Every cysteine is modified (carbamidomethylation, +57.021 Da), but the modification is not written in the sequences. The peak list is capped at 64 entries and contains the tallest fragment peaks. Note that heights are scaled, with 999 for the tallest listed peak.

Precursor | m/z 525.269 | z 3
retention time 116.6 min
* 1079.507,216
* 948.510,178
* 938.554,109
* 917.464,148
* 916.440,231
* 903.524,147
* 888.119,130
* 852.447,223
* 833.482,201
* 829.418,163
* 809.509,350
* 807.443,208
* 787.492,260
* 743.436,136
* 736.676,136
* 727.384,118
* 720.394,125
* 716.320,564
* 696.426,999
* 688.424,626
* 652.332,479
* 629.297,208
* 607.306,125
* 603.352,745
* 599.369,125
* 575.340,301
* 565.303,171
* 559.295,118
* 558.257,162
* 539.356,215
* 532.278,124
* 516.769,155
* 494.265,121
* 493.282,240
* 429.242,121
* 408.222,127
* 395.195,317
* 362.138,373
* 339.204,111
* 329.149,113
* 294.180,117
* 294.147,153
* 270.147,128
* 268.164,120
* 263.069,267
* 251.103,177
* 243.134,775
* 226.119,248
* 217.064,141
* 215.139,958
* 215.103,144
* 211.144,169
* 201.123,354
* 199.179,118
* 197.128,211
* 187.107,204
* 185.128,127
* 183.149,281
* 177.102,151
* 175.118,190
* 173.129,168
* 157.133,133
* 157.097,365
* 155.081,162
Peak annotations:
  157.097 b2
  294.147 y2
  395.195 y3
  558.257 y4
  629.297 y5
  652.332 y6-CH4SO
  716.320 y6
  727.384 b8-H2O
  829.418 y7
  852.447 y8-CH4SO
  916.440 y8
  1079.507 y9
Proposed peptides:
1) GVAGPLYSISAYTM(ox)K [0.99]
Formula: C71H112N16O22S | Calculated mass: 1572.7858 Da | Intensity explained: 21% | Bond coverage: 9 of 14 | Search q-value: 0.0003 | From protein: Myo-inositol-1-phosphate synthase GAPDH-like domain-containing protein (aq_1763, O67641) | Residues: 325-339 | Organism: Aquifex aeolicus | Observed mass: 1572.785 Da

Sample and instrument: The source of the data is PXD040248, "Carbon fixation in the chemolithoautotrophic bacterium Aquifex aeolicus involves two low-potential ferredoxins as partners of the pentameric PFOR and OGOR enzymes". Organism(s): Aquifex aeolicus. Sample details: strain: VF5; material: cells; medium: SME mineral medium with thiosulfate under H2/CO2; time: late exponential phase; extract: total protein extract (5% SDS), S-Trap digestion. The digestion used trypsin. The mass spectrometer used was Q Exactive, with HCD as the fragmentation method.